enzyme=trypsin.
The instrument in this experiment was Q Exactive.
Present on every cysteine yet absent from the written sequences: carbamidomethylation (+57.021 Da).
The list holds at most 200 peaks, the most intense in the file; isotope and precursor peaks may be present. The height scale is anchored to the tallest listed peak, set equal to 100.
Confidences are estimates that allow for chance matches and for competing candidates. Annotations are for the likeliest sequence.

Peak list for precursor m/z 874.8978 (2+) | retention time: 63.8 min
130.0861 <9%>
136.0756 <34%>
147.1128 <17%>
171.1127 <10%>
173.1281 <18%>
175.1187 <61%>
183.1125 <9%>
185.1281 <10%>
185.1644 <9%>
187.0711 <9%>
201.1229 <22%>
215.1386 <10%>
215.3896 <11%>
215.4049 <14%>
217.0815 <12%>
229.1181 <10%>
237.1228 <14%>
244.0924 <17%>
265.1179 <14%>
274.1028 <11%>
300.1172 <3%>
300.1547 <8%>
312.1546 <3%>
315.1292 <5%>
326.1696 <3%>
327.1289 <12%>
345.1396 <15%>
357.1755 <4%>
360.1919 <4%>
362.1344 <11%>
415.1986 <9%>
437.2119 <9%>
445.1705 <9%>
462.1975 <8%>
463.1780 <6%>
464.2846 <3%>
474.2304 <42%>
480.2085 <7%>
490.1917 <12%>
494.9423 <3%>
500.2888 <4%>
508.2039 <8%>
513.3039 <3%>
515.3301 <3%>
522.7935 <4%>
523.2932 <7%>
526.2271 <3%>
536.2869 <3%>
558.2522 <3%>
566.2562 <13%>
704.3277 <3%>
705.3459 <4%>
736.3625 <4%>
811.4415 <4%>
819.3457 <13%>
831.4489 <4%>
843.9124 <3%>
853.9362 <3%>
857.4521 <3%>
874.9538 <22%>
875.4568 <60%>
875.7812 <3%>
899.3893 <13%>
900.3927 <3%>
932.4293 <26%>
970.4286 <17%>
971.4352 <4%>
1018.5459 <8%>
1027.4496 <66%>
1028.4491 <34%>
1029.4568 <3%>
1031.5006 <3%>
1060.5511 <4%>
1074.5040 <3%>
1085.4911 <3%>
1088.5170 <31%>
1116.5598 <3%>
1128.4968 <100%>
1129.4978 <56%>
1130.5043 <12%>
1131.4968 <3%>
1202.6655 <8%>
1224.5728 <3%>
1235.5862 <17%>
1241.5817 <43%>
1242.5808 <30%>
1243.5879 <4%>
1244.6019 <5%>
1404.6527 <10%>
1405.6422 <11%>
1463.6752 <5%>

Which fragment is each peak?
1128.4968: y10; 1027.4496: y9; 175.1187: y1; 1129.4978: y10 iso1; 1241.5817: y11; 1028.4491: y9 iso1; 136.0756: imm(Y); 1242.5808: y11 iso1; 244.0924: b3; 970.4286: y8; 345.1396: b4; 265.1179: TY internal; 237.1228: TY-CO internal; 899.3893: y7; 566.2562: y4; 217.0815: DT internal; 327.1289: b4-H2O; 490.1917: b5-H2O; 1130.5043: y10 iso2; 274.1028: GDT internal; 1404.6527: y12; 215.1386: LT internal; 171.1127: GI internal; 437.2119: y3; 508.2039: b5; 300.1547: GIE internal; 480.2085: a5; 1244.6019: y11 iso3; 736.3625: y6; 971.4352: y8 iso1; 1243.5879: y11 iso2; 1029.4568: y9 iso2; 704.3277: b7-H2O; 900.3927: y7 iso1

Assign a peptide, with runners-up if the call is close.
{"AGDTYLTGAM(+31.99)GIEFDR": "90%"}

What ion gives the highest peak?
The peak at m/z 1128.4968 is y10: the last 10 residues (TGAMGIEFDR), charge 1+.